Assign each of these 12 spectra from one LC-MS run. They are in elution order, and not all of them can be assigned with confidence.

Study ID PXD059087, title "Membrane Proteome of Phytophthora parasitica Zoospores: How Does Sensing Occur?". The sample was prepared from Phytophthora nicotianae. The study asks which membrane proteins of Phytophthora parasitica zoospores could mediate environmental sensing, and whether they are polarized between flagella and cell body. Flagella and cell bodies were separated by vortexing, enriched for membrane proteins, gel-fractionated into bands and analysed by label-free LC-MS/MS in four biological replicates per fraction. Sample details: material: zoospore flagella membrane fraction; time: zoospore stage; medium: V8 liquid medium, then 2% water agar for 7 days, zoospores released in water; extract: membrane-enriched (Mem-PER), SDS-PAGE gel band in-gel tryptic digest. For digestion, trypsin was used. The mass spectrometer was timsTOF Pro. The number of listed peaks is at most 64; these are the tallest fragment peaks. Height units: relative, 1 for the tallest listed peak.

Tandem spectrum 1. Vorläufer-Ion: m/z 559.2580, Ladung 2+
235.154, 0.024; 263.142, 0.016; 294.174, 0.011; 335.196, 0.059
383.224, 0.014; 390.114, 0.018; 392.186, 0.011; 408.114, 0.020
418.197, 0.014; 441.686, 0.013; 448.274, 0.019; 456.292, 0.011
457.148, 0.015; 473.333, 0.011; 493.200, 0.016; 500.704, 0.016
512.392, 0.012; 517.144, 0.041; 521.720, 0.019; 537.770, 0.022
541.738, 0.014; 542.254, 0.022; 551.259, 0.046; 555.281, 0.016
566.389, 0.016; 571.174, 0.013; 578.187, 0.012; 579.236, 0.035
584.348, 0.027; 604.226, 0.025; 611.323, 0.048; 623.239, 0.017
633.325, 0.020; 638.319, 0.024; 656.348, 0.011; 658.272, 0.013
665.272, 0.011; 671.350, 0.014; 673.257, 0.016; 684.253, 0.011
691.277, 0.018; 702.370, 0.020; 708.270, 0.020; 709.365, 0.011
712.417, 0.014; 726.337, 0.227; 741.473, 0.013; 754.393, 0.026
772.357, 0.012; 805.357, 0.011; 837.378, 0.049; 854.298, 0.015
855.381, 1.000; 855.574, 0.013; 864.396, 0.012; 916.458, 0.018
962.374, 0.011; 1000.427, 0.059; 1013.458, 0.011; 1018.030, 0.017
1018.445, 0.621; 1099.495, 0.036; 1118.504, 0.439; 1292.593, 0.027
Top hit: VYEDM(+31.99)LTSK
Posterior probability: 90%
Also possible: none
Calculated monoisotopic mass: 1116.5009 Da
Mass error: +0.5 ppm
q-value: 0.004
Stretches of unproven order: D4-M5, T7-K9
Peaks accounted for:
  855.381 y7
  1018.445 y8
  726.337 y6
  1000.427 y8-18
  335.196 y3
  837.378 y7-18
  448.274 y4
  263.142 b2
  493.200 internal DM(+31.99)LT
  571.174 internal YEDM(+31.99)
  392.186 b3

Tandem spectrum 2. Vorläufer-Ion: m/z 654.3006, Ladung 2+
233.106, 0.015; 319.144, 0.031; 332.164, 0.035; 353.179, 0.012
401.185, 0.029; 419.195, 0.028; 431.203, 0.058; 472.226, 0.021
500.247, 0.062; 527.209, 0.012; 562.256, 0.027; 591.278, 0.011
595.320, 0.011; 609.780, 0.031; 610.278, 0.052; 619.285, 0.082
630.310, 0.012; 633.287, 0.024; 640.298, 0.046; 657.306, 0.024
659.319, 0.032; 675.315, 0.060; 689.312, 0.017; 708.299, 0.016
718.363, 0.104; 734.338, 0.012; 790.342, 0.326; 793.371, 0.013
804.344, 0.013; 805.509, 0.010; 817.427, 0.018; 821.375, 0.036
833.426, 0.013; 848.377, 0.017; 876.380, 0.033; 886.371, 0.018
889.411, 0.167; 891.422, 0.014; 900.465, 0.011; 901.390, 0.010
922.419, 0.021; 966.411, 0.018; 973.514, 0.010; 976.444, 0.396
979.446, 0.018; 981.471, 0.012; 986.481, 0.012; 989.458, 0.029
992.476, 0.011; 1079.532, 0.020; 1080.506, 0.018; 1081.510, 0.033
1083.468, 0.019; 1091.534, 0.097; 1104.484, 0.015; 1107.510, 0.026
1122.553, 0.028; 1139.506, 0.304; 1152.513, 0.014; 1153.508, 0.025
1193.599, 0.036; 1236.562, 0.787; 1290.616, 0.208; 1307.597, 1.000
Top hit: APYSVDENLYH
Posterior probability: 99%
Also possible: none
Calculated monoisotopic mass: 1306.5830 Da
Mass error: +2.8 ppm
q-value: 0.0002
Cleavage: one end was not made by the enzyme
Stretches of unproven order: E7-N8, Y10-H11
Peaks accounted for:
  1307.597 precursor
  1236.562 y10
  976.444 y8
  790.342 y6
  1139.506 y9
  889.411 y7
  675.315 y5
  332.164 b3
  876.380 b8
  319.144 y2
  609.780 y10-18^2+
  989.458 b9
  401.185 b4-18
  419.195 b4
  562.256 internal PYSVD
  633.287 b6
  657.306 y5-18

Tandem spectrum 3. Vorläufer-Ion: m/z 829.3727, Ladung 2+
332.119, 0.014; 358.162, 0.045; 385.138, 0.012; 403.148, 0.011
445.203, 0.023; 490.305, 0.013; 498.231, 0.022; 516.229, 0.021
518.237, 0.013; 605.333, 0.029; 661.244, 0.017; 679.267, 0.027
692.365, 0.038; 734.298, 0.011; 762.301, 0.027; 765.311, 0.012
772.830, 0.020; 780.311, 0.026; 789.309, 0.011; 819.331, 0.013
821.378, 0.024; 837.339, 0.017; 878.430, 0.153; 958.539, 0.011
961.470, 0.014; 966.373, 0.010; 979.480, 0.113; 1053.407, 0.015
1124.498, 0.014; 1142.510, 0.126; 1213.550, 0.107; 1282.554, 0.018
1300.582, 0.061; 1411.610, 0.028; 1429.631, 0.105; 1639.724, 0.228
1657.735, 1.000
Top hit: LDESAM(+31.99)TGESDLMVK
Posterior probability: 90%
Also possible: none
Calculated monoisotopic mass: 1656.7223 Da
Mass error: +5.2 ppm
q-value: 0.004
Stretches of unproven order: L12-K15
Peaks accounted for:
  1657.735 precursor
  878.430 y8
  1142.510 y10
  979.480 y9
  1213.550 y11
  1429.631 y13
  1300.582 y12
  358.162 b3
  692.365 y6
  605.333 y5
  1411.610 y13-18
  679.267 b6
  762.301 b7-18
  780.311 b7
  516.229 b5
  772.830 y14^2+
  1282.554 y12-18
  837.339 b8
  661.244 b6-18
  1053.407 b10
  1124.498 y10-18
  961.470 y9-18
  819.331 b8-18
  490.305 y4
  403.148 internal DESA
  966.373 b9

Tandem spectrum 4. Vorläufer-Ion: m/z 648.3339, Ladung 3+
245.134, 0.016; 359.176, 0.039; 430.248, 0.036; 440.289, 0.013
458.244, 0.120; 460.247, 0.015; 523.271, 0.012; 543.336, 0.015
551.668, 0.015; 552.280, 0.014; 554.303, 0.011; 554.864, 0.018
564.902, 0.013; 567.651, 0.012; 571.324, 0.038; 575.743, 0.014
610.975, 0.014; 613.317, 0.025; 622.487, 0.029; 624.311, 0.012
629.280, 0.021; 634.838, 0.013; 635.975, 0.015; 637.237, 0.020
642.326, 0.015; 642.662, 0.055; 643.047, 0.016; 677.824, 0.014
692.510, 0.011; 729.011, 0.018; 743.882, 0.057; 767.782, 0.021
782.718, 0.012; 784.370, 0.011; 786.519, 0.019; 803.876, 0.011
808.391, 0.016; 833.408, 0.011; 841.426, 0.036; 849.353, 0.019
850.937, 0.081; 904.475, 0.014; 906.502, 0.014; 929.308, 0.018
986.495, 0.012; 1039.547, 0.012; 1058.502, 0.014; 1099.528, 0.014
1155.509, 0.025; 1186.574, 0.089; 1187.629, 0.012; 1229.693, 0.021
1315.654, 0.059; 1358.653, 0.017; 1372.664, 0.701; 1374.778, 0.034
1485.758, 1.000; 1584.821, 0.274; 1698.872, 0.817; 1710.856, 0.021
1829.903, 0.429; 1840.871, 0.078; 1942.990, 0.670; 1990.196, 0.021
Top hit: IMNVIGESVDERGPIN(+0.98)AK
Posterior probability: 55%
Also possible: none
Peaks accounted for:
  1485.758 y14
  1698.872 y16
  1372.664 y13
  1942.990 precursor
  1829.903 y17
  1584.821 y15
  458.244 b4
  1315.654 y12
  642.662 precursor-17^3+
  359.176 b3
  571.324 b5
  430.248 a4
  841.426 y16-17^2+
  245.134 b2
  543.336 a5
  642.326 precursor-18^3+
  1058.502 b10
  677.824 y13-18^2+
  554.303 b5-17

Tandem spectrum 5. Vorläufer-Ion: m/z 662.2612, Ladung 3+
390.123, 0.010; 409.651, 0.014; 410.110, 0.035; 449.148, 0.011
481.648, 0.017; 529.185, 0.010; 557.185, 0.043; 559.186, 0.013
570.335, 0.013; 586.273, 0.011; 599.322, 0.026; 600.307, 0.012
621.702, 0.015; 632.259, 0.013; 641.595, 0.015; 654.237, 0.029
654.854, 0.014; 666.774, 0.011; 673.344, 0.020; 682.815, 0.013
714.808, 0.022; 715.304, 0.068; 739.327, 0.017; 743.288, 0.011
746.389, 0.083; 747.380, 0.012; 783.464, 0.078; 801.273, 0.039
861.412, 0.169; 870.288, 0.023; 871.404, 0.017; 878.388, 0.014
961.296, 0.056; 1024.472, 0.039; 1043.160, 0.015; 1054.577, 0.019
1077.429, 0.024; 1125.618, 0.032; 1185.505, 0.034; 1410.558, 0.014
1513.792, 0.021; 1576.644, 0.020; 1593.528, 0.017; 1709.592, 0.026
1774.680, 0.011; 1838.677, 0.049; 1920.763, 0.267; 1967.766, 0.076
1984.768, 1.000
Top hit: C(+39.99)EHFPM(+15.99)C(+57.02)YDFSHVEK
Posterior probability: 70%
Also possible: none
Peaks accounted for:
  1984.768 precursor
  861.412 y7
  746.389 y6
  961.296 b7
  1838.677 b14
  557.185 b4
  801.273 b6
  1024.472 y8
  410.110 b3
  654.237 b5
  599.322 y5
  1709.592 b13
  714.808 y11^2+
  1410.558 y11-18
  1774.680 b14-64
  529.185 a4

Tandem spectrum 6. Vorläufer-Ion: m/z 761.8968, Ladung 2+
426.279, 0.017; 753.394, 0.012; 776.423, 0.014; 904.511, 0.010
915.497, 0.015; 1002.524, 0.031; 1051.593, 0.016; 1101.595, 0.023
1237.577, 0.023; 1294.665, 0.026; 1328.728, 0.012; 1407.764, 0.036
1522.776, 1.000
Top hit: DLGADFKGELSVSGK
Posterior probability: 90%
Also possible: none
Calculated monoisotopic mass: 1521.7675 Da
Mass error: +7.6 ppm
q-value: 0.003
Cleavage: one end was not made by the enzyme
Stretches of unproven order: G3-D5, G8-K15
Peaks accounted for:
  1407.764 y14
  1294.665 y13
  1051.593 y10
  776.423 y8
  753.394 precursor-17^2+
  904.511 y9

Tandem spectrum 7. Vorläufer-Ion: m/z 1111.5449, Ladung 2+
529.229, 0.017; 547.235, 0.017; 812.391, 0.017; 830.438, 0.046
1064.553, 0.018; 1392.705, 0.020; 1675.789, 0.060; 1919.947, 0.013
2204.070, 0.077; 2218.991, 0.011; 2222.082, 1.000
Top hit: ATEGSTPSVGDGVSFNTNNVLR
Posterior probability: 60%
Also possible: none
Peaks accounted for:
  2222.082 precursor
  830.438 y7
  1392.705 y13
  1064.553 y9
  547.235 b6
  812.391 b9-18
  529.229 b6-18

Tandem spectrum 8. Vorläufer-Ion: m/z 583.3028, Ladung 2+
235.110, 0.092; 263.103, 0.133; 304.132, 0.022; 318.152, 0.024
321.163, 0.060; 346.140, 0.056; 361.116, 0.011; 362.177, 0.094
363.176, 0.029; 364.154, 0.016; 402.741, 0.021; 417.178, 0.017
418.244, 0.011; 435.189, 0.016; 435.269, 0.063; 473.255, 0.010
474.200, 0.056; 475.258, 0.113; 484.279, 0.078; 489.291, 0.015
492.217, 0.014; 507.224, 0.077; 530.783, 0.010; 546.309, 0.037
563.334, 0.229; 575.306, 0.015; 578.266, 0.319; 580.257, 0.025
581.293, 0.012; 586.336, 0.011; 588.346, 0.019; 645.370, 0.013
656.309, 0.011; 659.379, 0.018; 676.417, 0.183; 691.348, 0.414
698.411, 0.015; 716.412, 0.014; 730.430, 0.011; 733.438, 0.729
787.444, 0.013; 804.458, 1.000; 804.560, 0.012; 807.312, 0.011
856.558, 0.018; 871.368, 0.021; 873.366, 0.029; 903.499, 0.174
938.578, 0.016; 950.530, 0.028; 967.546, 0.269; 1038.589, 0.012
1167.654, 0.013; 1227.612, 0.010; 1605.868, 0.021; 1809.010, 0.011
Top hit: DFVLLAADC(+71.04)K
Posterior probability: 75%
Also possible: none
Peaks accounted for:
  691.348 y6
  578.266 y5
  903.499 y8
  263.103 b2
  475.258 b4
  362.177 b3
  235.110 a2
  507.224 y4
  321.163 y2
  304.132 y2-17
  588.346 b5
  659.379 b6
  730.430 b7

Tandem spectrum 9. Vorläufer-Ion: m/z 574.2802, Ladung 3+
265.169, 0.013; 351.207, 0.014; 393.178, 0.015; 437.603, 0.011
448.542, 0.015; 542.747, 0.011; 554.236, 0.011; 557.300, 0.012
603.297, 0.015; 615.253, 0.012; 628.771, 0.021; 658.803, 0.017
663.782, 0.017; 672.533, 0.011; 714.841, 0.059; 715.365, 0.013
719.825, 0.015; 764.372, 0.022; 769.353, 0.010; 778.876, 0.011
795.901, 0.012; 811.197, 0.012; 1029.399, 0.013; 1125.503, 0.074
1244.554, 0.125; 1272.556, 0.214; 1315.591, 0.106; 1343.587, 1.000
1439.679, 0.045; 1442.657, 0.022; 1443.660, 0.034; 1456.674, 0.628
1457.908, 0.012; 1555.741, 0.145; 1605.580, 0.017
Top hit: unknown

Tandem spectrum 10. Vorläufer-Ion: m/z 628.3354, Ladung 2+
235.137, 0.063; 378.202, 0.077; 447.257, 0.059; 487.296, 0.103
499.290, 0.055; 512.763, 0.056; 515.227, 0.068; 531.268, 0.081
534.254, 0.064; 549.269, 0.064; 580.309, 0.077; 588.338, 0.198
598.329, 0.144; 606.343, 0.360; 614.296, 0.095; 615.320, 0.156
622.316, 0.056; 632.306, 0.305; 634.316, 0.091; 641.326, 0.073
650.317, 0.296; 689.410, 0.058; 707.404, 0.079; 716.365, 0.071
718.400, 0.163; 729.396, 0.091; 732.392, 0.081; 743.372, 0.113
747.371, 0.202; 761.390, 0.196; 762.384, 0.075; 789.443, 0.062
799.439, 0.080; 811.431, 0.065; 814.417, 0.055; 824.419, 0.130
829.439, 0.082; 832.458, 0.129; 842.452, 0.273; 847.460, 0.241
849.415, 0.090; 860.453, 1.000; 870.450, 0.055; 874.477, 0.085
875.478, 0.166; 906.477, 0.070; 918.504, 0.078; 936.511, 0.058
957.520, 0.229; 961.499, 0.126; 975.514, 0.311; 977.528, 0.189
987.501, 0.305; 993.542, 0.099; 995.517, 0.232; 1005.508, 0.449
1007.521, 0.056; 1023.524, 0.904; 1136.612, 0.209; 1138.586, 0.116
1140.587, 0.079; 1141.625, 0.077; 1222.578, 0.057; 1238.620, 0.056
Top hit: VYGAGTTPLYLT
Posterior probability: 99%
Also possible: none
Calculated monoisotopic mass: 1254.6496 Da
Mass error: +5.3 ppm
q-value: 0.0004
Cleavage: one end was not made by the enzyme
Stretches of unproven order: V1-Y2, A4-T6
Peaks accounted for:
  860.453 b9
  1023.524 b10
  1005.508 b10-18
  606.343 y5
  975.514 y10-18
  632.306 b7-18
  650.317 b7
  842.452 b9-18
  847.460 y8-18
  1136.612 b11
  747.371 b8
  588.338 y5-18
  832.458 a9
  1138.586 y11-18
  487.296 internal PLYL
  993.542 y10
  531.268 b6-18
  707.404 y6
  918.504 y9-18
  378.202 y3-18
  549.269 b6
  936.511 y9

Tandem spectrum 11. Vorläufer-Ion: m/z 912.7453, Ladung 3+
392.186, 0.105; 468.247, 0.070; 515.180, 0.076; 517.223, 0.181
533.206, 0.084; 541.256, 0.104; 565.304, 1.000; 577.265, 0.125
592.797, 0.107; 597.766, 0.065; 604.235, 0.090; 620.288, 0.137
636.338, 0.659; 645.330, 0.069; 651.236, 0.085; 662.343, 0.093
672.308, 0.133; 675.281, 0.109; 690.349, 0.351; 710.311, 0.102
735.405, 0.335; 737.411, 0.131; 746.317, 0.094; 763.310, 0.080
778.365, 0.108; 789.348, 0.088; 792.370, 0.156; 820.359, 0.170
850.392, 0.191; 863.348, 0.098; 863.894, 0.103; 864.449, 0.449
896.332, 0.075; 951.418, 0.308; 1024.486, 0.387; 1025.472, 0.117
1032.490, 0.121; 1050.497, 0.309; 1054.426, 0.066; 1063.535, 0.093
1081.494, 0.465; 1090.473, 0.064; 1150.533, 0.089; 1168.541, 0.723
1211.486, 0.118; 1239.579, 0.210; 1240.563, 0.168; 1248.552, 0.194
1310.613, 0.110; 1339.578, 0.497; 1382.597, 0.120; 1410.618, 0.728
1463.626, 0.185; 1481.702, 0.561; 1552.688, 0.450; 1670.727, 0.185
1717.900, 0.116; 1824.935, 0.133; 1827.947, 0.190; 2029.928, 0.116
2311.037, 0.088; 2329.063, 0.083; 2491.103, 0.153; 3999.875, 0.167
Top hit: none found

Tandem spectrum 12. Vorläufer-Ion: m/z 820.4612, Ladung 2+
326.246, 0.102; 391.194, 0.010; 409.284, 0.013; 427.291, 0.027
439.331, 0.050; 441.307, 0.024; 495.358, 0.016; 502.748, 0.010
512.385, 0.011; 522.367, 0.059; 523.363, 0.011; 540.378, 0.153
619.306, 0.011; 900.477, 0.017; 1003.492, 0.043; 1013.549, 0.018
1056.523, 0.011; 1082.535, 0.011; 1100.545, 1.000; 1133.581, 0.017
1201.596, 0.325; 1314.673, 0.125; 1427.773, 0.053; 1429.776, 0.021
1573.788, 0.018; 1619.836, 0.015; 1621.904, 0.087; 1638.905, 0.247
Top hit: VLLITPPC(+71.04)IIDSER
Posterior probability: 70%
Also possible: none
Peaks accounted for:
  1100.545 y9
  1201.596 y10
  540.378 b5
  1314.673 y11
  326.246 b3
  522.367 b5-18
  1427.773 y12
  439.331 b4
  1003.492 y8
  441.307 internal LLIT
  1082.535 y9-18
  512.385 a5
  619.306 y5
  391.194 y3